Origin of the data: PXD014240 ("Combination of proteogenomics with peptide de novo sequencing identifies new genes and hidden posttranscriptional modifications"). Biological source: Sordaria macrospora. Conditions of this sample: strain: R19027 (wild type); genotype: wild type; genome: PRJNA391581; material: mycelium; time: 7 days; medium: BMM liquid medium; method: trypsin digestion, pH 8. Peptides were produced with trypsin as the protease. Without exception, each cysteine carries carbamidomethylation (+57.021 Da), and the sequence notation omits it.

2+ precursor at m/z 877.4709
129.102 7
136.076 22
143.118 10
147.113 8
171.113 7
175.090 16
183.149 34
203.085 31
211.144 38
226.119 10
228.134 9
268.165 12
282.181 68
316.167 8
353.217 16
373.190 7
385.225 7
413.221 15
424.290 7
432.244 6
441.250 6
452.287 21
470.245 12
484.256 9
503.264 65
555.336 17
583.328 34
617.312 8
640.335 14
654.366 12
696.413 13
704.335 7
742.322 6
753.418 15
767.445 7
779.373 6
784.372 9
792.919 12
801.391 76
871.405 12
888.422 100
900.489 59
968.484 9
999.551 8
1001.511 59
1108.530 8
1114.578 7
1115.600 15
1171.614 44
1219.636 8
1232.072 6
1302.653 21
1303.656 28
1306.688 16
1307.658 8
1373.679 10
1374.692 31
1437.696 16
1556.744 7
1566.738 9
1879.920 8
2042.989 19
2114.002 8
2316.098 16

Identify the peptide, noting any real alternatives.
AVPLAMGLISPSNPQMK
Confidence: 99%

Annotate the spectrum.
129.102 y1-H2O
143.118 a2
147.113 y1
171.113 b2
175.090 internal-AM-CO
183.149 internal-PL-CO
203.085 internal-AM
211.144 internal-PL
226.119 internal-PQ
268.165 b3
282.181 internal-PLA
316.167 internal-LAM
373.190 internal-LAMG
413.221 internal-PLAM
424.290 a5
452.287 b5
470.245 internal-PLAMG
503.264 y4
583.328 b6
617.312 y5
704.335 y6
784.372 y7-NH3
801.391 y7
871.405 y8-NH3
888.422 y8
1001.511 y9
1114.578 y10
1171.614 y11
1302.653 y12
1303.656 y12 iso1
1373.679 y13

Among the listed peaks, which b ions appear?
b2, b3, b5 and b6.

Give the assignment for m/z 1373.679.
The peak at m/z 1373.679 belongs to y13, i.e. the last 13 residues (AMGLISPSNPQMK), charge 1+.

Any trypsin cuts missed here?
None.

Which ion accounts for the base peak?
It is y8 at m/z 888.422: the last 8 residues (SPSNPQMK), charge 1+.